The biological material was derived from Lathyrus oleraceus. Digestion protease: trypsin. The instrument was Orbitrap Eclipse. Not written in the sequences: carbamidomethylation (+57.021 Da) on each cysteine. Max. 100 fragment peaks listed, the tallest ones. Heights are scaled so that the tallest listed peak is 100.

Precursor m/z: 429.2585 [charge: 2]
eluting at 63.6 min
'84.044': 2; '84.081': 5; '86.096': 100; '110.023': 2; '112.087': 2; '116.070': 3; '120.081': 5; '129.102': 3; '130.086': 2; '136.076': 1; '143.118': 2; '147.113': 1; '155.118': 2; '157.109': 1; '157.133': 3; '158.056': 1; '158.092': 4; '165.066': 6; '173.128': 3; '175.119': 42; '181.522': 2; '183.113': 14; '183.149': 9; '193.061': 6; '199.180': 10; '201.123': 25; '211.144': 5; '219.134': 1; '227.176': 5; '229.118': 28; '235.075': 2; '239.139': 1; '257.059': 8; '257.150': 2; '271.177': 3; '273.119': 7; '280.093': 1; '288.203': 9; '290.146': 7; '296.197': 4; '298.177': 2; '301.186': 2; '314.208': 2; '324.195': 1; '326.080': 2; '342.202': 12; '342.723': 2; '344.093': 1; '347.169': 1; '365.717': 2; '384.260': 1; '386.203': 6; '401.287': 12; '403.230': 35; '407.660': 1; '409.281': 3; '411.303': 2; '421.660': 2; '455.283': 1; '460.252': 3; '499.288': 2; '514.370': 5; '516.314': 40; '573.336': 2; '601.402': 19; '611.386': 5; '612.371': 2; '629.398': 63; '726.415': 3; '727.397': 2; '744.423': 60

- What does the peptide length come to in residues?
  Its length is 7 residues.

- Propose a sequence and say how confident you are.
  IDLLIDR
Reliability: 0.99
Also possible: none found

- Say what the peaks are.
  * 86.096 = L/I immonium
* 112.087 = R-NH3 immonium
* 157.109 = y1-H2O+
* 158.092 = y1-NH3+
* 175.119 = y1+
* 199.180 = int. LL-CO
* 201.123 = a2+
* 227.176 = int. LL
* 229.118 = b2+
* 273.119 = y2-NH3+
* 290.146 = y2+
* 314.208 = a3+
* 324.195 = b3-H2O+
* 342.202 = b3+
* 386.203 = y3-NH3+
* 403.230 = y3+
* 455.283 = b4+
* 499.288 = y4-NH3+
* 516.314 = y4+
* 611.386 = y5-H2O+
* 612.371 = y5-NH3+
* 629.398 = y5+
* 726.415 = y6-H2O+
* 727.397 = y6-NH3+
* 744.423 = y6+